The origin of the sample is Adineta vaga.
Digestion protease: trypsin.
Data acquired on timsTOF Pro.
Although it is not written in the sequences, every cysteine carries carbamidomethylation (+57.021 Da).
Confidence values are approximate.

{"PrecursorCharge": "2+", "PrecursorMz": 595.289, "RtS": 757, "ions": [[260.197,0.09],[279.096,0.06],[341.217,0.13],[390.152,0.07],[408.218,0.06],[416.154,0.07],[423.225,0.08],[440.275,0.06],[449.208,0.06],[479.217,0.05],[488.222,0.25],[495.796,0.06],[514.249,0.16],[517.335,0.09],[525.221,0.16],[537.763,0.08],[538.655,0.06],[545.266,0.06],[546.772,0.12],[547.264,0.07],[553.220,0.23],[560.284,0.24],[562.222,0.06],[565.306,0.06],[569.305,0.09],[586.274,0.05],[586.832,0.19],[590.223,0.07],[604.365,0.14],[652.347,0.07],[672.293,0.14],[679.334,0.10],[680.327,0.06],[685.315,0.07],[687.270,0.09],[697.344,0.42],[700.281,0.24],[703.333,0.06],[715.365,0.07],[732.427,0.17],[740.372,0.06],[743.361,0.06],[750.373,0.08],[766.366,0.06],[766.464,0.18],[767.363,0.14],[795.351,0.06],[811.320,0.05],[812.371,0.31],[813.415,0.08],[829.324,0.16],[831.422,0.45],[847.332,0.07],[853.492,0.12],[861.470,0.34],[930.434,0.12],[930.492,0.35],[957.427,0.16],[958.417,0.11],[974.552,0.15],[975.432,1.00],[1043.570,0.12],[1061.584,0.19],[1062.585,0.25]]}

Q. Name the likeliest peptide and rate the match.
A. TIYDHHFEK [confident]

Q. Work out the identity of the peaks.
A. 975.432 = y7; 697.344 = y5; 812.371 = y6; 488.222 = y7++; 560.284 = y4; 553.220 = internal-YDHH; 957.427 = y7-H2O; 958.417 = y7-NH3; 679.334 = y5-H2O; 423.225 = y3; 390.152 = internal-DHH; 416.154 = internal-YDH; 795.351 = y6-NH3; 479.217 = y7-H2O++

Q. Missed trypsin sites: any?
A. No site was missed.

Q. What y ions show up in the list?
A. y3, y4, y5, y6 and y7.